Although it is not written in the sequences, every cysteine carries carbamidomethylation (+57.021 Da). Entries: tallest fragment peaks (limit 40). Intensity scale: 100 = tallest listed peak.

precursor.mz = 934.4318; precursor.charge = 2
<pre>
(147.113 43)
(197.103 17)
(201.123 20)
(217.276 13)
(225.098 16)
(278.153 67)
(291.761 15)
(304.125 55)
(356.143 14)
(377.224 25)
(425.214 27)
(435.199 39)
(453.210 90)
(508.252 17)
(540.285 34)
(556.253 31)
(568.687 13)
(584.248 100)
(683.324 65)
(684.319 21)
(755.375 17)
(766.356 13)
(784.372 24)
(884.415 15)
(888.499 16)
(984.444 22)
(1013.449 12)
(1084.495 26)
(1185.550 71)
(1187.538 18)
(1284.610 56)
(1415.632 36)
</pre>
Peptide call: DLSHMVTAEESQYVMK
ID confidence: high
Not ruled out: none close
PTMs: none
Monoisotopic mass: 1866.8492 Da
Error: -0.1 ppm
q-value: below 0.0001
Source protein: Serpin family I member 1 (SERPINI1, E1BCA5)
Position in protein: 92-107
Organism: Bos taurus
Annotated peaks: y1 147.113, y2 278.153, y3 377.224, y4 540.285, y6 755.375, y7 884.415, y8 1013.449, y9 1084.495, y10 1185.550, y11 1284.610, y12 1415.632, b4 453.210, b5 584.248, b6 683.324, b7 784.372, b9 984.444, b4-H2O 435.199, b7-H2O 766.356, a2 201.123, a4 425.214, a5 556.253, SH-CO internal 197.103, SH internal 225.098

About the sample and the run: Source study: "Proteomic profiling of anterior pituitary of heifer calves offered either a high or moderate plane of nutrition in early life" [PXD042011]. Taxonomy: Bos taurus. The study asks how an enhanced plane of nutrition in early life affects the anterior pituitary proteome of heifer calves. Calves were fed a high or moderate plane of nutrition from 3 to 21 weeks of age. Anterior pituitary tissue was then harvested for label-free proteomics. Conditions of this sample: material: anterior pituitary; time: 21 weeks of age. Digestion: trypsin. Mass spectrometer: Q Exactive HF. Fragmentation method: HCD.